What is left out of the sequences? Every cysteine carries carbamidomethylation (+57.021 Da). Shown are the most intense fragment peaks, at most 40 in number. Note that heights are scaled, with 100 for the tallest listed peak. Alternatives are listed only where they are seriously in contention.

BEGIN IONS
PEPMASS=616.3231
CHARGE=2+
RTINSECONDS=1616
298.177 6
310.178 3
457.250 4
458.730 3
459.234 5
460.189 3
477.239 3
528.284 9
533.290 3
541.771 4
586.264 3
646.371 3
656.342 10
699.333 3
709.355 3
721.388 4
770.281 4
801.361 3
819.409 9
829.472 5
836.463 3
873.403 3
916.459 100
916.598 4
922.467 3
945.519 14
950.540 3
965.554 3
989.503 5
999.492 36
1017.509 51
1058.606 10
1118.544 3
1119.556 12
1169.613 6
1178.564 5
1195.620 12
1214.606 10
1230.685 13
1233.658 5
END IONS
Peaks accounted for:
- y7+, 916.459
- y8+, 1017.509
- y8-H2O+, 999.492
- y5+, 656.342
- y6+, 819.409
- y4+, 528.284
- b3-H2O+, 298.177
- y3+, 457.250
- b8+, 922.467
- y2+, 310.178
- y9+, 1118.544
- y7++, 458.730
Plausible peptides:
* LTTPYQAFYK	99%
Error: +2.6 ppm
Matched intensity: 61%
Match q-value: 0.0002
Cleavage: one end was not made by the enzyme
Residues whose order the peaks leave open: Y9-K10

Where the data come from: The specimen is from Phytophthora nicotianae. The sample: material: zoospore flagella membrane fraction; time: zoospore stage; medium: V8 liquid medium, then 2% water agar for 7 days, zoospores released in water; extract: membrane-enriched (Mem-PER), SDS-PAGE gel band in-gel tryptic digest. Peptides were produced with trypsin as the protease. Tandem mass spectra were obtained on timsTOF Pro.